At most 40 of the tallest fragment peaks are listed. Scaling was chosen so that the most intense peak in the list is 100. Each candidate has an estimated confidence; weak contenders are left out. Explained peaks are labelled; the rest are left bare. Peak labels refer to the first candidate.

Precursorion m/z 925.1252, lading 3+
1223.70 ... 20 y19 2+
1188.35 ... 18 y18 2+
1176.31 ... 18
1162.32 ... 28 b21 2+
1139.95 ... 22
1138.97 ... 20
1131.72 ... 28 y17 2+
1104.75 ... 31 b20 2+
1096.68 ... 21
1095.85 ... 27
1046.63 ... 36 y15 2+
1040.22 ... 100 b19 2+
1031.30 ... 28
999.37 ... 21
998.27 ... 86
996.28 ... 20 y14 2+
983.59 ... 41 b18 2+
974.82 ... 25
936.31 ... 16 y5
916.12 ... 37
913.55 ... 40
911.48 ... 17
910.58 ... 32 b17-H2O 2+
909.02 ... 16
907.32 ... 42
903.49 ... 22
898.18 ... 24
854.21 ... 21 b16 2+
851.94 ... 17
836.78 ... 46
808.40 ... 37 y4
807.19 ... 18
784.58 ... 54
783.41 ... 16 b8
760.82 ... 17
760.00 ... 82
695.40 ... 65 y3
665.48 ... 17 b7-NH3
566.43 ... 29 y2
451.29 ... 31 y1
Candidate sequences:
- NNVAIAVTYNHDGSYSMQIEDK(+304.21) [99%]
Formula: C113[13C]7H186N30[15N]2O41S
Mass error: +6.8 ppm
Share of listed intensity explained: 46%
Cleavages seen: 11 of 21
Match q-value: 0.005

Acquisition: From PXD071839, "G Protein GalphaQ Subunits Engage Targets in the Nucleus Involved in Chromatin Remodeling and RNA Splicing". The sample was sourced from Homo sapiens. Sample details: strain: HEK293A; material: cells; extract: streptavidin pulldown of biotinylated proteins; multiplexed conditions: Galphaq(Q209L)-TurboID, Galphaq(wild type)-TurboID, TurboID-CaaX control. Protease for the digest: trypsin. Note that the data were acquired on Orbitrap Fusion with CID fragmentation. Fragment tolerance: 0.5 m/z.